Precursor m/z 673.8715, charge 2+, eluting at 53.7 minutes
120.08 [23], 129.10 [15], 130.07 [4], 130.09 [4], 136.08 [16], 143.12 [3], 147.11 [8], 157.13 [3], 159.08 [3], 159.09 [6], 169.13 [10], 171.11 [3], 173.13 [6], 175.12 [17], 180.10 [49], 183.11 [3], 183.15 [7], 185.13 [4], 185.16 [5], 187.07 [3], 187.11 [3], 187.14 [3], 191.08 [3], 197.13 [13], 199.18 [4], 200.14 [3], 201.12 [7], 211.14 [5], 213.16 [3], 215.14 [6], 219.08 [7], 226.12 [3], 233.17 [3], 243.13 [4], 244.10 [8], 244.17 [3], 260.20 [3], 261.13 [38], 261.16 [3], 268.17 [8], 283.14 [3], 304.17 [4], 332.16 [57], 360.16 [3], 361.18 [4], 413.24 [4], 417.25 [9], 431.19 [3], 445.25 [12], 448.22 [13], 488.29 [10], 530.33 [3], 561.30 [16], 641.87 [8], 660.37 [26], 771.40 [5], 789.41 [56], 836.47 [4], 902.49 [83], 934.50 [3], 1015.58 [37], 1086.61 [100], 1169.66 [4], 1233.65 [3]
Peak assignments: 1086.61 -> y10, 902.49 -> y8, 332.16 -> b3, 789.41 -> y7, 261.13 -> b2, 1015.58 -> y9, 660.37 -> y6, 175.12 -> y1, 561.30 -> y5, 197.13 -> b2-CH4SO, 448.22 -> y4, 445.25 -> b4, 417.25 -> a4, 641.87 -> precursor-CH4SO 2+, 268.17 -> b3-CH4SO, 201.12 -> internal-IS, 219.08 -> internal-M[+15.9949]A, 215.14 -> internal-LE-CO, 173.13 -> internal-IS-CO, 185.16 -> internal-VI-CO, 771.40 -> y7-H2O, 185.13 -> internal-AL, 304.17 -> a3, 243.13 -> internal-LE, 361.18 -> y3, 1169.66 -> y11-CH4SO, 187.07 -> internal-GE, 213.16 -> internal-VI, 431.19 -> y4-NH3, 159.08 -> internal-GE-CO, 1233.65 -> y11, 157.13 -> internal-AL-CO, 183.11 -> internal-IS-H2O, 191.08 -> internal-M[+15.9949]A-CO
First choice: LM[+15.9949]ALLEVISGER (0.99)
PTMs: oxidation on M2
Molecular formula: C58H103N15O19S
Monoisotopic mass: 1345.7275 Da
Error: +0.7 ppm
Share of listed intensity explained: 73%
Cleavages seen: 10 of 11
Neutral mass: 1345.728 Da
Order not shown by the fragments: G10-E11

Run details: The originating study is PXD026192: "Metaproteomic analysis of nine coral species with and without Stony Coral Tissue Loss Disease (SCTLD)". Recorded for this sample: organism: Meandrina meandrites; material: coral nubbin (tissue with skeleton). Enzymatic digestion was performed using trypsin. Which instrument? Orbitrap Fusion Lumos.